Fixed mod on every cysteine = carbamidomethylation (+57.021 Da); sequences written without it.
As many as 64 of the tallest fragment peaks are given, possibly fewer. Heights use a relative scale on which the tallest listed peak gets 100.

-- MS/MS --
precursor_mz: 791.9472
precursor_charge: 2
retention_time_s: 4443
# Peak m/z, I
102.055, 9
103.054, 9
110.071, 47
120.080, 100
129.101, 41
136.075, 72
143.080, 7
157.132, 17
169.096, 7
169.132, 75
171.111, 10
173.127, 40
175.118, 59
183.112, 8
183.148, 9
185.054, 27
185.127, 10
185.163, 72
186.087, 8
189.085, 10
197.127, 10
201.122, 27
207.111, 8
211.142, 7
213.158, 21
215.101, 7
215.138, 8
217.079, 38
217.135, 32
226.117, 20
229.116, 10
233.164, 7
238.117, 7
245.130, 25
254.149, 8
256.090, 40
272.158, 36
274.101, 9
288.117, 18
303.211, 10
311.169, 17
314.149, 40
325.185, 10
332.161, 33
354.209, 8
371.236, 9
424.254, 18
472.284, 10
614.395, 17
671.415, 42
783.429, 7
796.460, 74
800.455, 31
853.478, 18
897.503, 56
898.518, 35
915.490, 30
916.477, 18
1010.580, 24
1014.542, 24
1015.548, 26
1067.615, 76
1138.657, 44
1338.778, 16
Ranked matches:
- LMSLAGITPQVTPVR, near certain
Mods: none
Molecular formula: C70H123N19O20S
Share of listed intensity explained: 34%
Bond coverage: 10 of 14
From protein: DEAD-box RNA helicase (SCO3732, Q9L0X2)
Position in protein: 409-423
Protein's organism: Streptomyces coelicolor
Fragment assignments: 175.118 (y1+); 371.236 (y3+); 472.284 (y4+); 796.460 (y7+); 897.503 (y8+); 1010.580 (y9+); 1067.615 (y10+); 1138.657 (y11+); 1338.778 (y13+); 245.130 (b2+); 332.161 (b3+); 354.209 (y3-NH3+); 314.149 (b3-H2O+); 217.135 (a2+); 783.429 (precursor-NH3++); 254.149 (int(SLA-H2O)); 272.158 (int(SLA)); 325.185 (int(PQV))

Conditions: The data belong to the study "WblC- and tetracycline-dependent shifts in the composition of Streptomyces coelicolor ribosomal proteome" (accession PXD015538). The material is from Streptomyces coelicolor A3(2). Cleavage enzyme: trypsin. Tandem mass spectra were obtained on Q Exactive by means of HCD fragmentation.